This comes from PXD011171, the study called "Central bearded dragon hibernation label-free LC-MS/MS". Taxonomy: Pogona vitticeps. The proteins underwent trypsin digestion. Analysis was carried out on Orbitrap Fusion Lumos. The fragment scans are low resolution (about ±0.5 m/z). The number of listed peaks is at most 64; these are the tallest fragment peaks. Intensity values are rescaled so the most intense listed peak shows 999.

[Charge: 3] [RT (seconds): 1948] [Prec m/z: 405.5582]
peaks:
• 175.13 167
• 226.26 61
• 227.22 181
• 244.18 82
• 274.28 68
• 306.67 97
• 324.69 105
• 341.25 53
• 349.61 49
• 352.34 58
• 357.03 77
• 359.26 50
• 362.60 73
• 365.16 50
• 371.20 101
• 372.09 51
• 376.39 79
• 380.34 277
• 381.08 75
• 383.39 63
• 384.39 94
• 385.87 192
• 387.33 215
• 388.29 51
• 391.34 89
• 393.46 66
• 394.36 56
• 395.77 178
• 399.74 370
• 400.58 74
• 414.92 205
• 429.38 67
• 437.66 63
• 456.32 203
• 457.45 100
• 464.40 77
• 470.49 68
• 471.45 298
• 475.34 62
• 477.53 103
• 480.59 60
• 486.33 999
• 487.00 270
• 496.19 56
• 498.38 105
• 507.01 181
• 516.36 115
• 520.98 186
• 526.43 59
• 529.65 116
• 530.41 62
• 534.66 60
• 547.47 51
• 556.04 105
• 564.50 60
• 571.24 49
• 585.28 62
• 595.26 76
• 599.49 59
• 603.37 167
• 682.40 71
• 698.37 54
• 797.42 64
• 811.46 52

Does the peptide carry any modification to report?
The answer is no.

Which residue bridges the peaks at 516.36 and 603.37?
The gap is 87.01, which matches serine (S), residue mass 87.03.

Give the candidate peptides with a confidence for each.
SRPDRSELVR
Confidence: 0.99

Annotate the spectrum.
ion	m/z
y1	175.13
y2	274.28
y3	387.33
y4	516.36
y5	603.37
y6++	380.34
y8++	486.33
y8+++	324.69
y9++	564.50
b2	244.18
b3	341.25
b4	456.32
b5++	306.67
b7++	414.92
b8++	471.45
b9++	520.98
y4-H2O	498.38
b2-NH3	227.22
b6-NH3	682.40
p-H2O+++	399.74
y3 M+1	388.29

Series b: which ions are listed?
b2, b3, b4, b5, b7, b8 and b9.

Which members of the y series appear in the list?
y1, y2, y3, y4, y5, y6, y8 and y9.

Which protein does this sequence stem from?
Myocardin-related transcription factor B isoform X1 (MRTFB, A0ABM5F0L7), residues 103 to 112.

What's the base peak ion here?
Ion: y8++. m/z: 486.33. Corresponds to the last 8 residues (PDRSELVR), charge 2+.